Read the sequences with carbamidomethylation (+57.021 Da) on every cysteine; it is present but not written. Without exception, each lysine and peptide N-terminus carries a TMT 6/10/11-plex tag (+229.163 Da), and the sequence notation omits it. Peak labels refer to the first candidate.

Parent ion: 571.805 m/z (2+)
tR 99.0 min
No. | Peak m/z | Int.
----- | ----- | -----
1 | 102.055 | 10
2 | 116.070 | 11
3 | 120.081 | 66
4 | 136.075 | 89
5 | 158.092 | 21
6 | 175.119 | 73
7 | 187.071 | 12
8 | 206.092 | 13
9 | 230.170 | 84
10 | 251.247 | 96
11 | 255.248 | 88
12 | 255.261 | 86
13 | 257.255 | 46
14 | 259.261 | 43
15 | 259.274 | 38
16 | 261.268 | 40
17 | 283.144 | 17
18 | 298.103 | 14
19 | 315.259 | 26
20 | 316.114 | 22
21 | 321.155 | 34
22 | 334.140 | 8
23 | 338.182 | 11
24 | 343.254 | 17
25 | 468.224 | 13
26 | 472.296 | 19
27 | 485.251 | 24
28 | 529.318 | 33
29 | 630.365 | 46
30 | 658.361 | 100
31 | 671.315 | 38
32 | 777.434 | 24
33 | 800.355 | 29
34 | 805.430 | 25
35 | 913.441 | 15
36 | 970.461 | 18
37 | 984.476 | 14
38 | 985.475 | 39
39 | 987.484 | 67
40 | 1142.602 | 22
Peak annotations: y1 +R (175.12) | y2 +Y (338.18) | y3 +F (485.25) | y5 +GE (671.32) | y6 +E (800.36) | b1 +I (343.25) | b2 +E (472.30) | b3 +G (529.32) | b4 +E (658.36) | b5 +F (805.43) | y1-NH3 (158.09) | y2-NH3 (321.16) | y3-NH3 (468.22) | a1 (315.26) | a4 (630.37) | a5 (777.43) | prec (1142.60) | EG internal (187.07) | EGE-H2O internal (298.10) | EGE internal (316.11) | GEF internal (334.14) | imm. E (102.06) | imm. F (120.08) | imm. Y (136.08) | intact tag (230.17)
Leading candidate: IEGEFYR (confidence 99%)
Modifications: only the fixed ones
Chemical formula: C50[13C]4H80N11[15N]O15
Calculated monoisotopic mass: 1141.5971 Da
Matched intensity: 58%
Bonds covered: 6 of 6
From protein: Metaxin (MGAL_10B029602, A0A8B6G4H7)
Protein positions: 250-256
Species: Mytilus galloprovincialis
Measured neutral mass: 1141.595 Da
Order not fixed by the main ion series: none

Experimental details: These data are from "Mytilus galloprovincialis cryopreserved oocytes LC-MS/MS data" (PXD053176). The material is from Mytilus galloprovincialis. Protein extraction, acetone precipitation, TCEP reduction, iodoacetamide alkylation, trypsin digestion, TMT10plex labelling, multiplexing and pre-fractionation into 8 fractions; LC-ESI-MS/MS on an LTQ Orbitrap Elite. Sample details: material: oocytes; multiplexed conditions: seawater control, DMSO 1.5 M, ethylene glycol 1.5 M, each cryoprotectant with flash freezing or monitored slow freezing; fraction: 3. The proteins underwent trypsin digestion. Spectra were acquired on LTQ Orbitrap Elite.